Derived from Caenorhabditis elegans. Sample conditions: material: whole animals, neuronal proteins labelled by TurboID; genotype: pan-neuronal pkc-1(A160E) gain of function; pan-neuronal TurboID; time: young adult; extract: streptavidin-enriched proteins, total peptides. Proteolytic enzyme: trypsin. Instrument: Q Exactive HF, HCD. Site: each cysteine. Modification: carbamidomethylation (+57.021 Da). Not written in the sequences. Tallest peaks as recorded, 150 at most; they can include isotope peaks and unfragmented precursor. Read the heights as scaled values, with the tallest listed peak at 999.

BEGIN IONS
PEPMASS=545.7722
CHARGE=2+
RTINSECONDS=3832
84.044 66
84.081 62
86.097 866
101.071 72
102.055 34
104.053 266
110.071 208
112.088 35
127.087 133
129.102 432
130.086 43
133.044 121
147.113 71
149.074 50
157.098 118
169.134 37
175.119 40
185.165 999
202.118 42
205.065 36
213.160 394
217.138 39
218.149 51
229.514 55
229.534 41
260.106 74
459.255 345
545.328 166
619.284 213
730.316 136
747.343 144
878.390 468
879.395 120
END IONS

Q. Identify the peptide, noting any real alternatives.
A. VIMQCPGSAK
Assignment confidence: very strong

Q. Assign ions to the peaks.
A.
84.04 → imm. Q-NH3
84.08 → imm. K-NH3
86.10 → imm. L/I
101.07 → imm. Q
104.05 → imm. M
129.10 → y(1)-H2O
130.09 → y(1)-NH3
133.04 → imm. C(cam)
147.11 → y(1)
185.17 → a(2)
213.16 → b(2)
218.15 → y(2)
260.11 → int(MQ)
459.26 → y(5)
619.28 → y(6)
730.32 → y(7)-NH3
747.34 → y(7)
878.39 → y(8)
879.40 → y(8) 13C

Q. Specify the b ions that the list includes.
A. b2.

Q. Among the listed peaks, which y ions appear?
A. y1, y2, y5, y6, y7 and y8.